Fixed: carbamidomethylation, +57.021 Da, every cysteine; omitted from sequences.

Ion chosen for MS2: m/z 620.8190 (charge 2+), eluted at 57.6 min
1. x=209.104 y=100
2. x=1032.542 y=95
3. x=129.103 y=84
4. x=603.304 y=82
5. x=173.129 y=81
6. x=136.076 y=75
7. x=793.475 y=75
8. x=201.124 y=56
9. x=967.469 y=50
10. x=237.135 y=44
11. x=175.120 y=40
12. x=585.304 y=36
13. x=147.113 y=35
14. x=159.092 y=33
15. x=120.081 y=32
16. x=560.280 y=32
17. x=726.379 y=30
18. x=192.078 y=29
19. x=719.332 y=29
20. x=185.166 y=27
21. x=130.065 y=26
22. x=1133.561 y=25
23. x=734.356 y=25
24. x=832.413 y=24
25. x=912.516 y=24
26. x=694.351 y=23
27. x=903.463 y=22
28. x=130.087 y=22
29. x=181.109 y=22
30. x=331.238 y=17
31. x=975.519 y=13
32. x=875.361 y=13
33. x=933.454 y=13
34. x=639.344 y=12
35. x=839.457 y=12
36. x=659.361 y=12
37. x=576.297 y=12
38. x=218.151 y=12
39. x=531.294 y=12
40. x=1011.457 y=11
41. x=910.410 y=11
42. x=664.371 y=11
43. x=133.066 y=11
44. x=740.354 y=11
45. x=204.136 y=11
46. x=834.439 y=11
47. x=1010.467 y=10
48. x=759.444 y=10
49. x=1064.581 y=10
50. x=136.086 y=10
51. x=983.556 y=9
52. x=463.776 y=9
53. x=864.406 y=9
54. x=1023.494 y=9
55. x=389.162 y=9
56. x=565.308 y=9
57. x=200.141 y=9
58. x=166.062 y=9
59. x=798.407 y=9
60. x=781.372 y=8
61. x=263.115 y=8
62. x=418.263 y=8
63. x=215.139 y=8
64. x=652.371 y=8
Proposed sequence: AHGTDWLELAK
Match probability: 99%
Modified residues: none | Molecular formula: C56H85N15O17 | Theoretical neutral mass: 1239.6248 Da | Mass error: -1.1 ppm | Intensity explained: 36% | Backbone bonds with an ion: 8 of 10 | Stretches of unproven order: T4-D5, W6-L7
Matched peaks: b2 = 209.104, y9 = 1032.542, y1-H2O = 129.103, y2-NH3 = 201.124, y10(2+) = 585.304, y1 = 147.113, Imm-W = 159.092, y1-NH3 = 130.087, a2 = 181.109, y3 = 331.238, y8 = 975.519, y10-H2O(2+) = 576.297, y2 = 218.151, b8 = 910.410, y6 = 759.444, b9 = 1023.494, y2-H2O = 200.141, b7 = 781.372

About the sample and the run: Peptides were produced with trypsin as the protease. Acquisition details: instrument Q Exactive, fragmentation HCD.